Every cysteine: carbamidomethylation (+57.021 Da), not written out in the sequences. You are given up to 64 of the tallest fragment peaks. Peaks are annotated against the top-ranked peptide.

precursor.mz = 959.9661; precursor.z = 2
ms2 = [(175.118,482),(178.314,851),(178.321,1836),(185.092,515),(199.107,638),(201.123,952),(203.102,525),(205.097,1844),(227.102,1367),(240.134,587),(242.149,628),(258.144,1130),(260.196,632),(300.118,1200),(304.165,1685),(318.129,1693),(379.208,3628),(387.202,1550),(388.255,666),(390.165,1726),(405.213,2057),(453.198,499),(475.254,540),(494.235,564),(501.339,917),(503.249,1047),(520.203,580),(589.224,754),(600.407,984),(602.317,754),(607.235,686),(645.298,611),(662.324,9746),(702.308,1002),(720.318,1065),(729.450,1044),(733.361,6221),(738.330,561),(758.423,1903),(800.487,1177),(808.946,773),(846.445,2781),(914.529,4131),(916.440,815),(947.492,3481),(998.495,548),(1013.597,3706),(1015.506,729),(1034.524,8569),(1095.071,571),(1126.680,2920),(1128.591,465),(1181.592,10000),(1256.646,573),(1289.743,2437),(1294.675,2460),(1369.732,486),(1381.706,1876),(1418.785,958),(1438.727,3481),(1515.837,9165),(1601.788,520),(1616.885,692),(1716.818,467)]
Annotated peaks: y1 +R 175.118; y3 +FG 379.208; y4 +D 494.235; y6 +PA 662.324; y7 +A 733.361; y8 +L 846.445; y9 +T 947.492; y10 +S 1034.524; y11 +F 1181.592; y12 +L 1294.675; y13 +S 1381.706; y14 +G 1438.727; y15 +Y 1601.788; y16 +D 1716.818; b2 +TT 203.102; b3 +D 318.129; b7 738.330; y6-NH3 645.298; b2-H2O 185.092; b3-H2O 300.118; b5-H2O 520.203; b6-H2O 607.235; b7-H2O 720.318; int SL 201.123; int APA 240.134; int GSL 258.144
Shortlist:
1. TTDYGSLFSTLAPADFGR, possible
2. TTDYGSLFSTIAPADFGR, possible
Probable co-eluting peptide: FGVTPEYLVNAEVLQIK (2+), giving b2 205.097; y2 260.196; b3 304.165; y3 388.255; b4 405.213; y4 501.339; y5 600.407; y6 729.450; y7 800.487; y8 914.529; y9 1013.597; y10 1126.680; y11 1289.743; y12 1418.785; y13 1515.837; y14 1616.885

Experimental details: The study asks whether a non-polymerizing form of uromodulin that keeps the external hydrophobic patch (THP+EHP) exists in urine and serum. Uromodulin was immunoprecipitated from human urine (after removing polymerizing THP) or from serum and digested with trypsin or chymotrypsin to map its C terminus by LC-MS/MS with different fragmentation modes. Recorded for this sample: organism: Homo sapiens; method: Orbitrap Fusion Lumos, trypsin digest, EThcD. Enzyme: trypsin. Fragmentation technique: HCD.